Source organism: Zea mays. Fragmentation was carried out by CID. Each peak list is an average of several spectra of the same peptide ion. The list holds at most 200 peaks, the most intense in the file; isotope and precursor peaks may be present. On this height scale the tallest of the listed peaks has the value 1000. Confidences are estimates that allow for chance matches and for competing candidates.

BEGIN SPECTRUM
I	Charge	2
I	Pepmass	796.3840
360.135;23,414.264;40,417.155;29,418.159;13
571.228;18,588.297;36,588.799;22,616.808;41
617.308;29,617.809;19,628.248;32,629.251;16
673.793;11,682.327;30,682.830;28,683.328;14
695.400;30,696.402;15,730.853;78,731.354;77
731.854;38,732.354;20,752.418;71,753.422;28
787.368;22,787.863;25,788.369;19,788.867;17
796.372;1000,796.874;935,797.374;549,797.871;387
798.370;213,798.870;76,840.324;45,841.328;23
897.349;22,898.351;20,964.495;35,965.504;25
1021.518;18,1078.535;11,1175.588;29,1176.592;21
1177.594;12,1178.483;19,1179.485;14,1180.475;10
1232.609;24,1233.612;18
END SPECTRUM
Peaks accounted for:
p(2+): 796.372
p(2+) isotope: 796.874
p(2+) 2nd isotope: 797.374
p(2+) 3rd isotope: 797.871
y16(2+): 730.853
y16(2+) isotope: 731.354
y8: 752.418
b9: 840.324
y14(2+): 616.808
y4: 414.264
y16(2+) 2nd isotope: 731.854
y13(2+): 588.297
y10: 964.495
b7: 628.248
y7: 695.400
y15(2+): 682.327
b4: 417.155
y14(2+) isotope: 617.308
y13: 1175.588
y8 isotope: 753.422
y15(2+) isotope: 682.830
y10 isotope: 965.504
p-NH3(2+): 787.863
y14: 1232.609
b3: 360.135
b9 isotope: 841.328
b10: 897.349
p-H2O(2+): 787.368
y13(2+) isotope: 588.799
y13 isotope: 1176.592
b10 isotope: 898.351
y16(2+) 3rd isotope: 732.354
p-NH3(2+) isotope: 788.369
y14(2+) 2nd isotope: 617.809
b13: 1178.483
y11: 1021.518
b6: 571.228
y14 isotope: 1233.612
p-NH3(2+) 2nd isotope: 788.867
b7 isotope: 629.251
y7 isotope: 696.402
b13 isotope: 1179.485
y15(2+) 2nd isotope: 683.328
b4 isotope: 418.159
y13 2nd isotope: 1177.594
y12: 1078.535
b13 2nd isotope: 1180.475
First choice: MPMGPGGPDGPPSPAVK
ID confidence: very high, 99%
Modified residues: none | Molecular formula: C69H110N18O21S2 | Theoretical neutral mass: 1590.7534 Da | Intensity explained: 93% | Bond coverage: 10 of 16 | Stretches of unproven order: P8-D9, P11-S13, P14-K17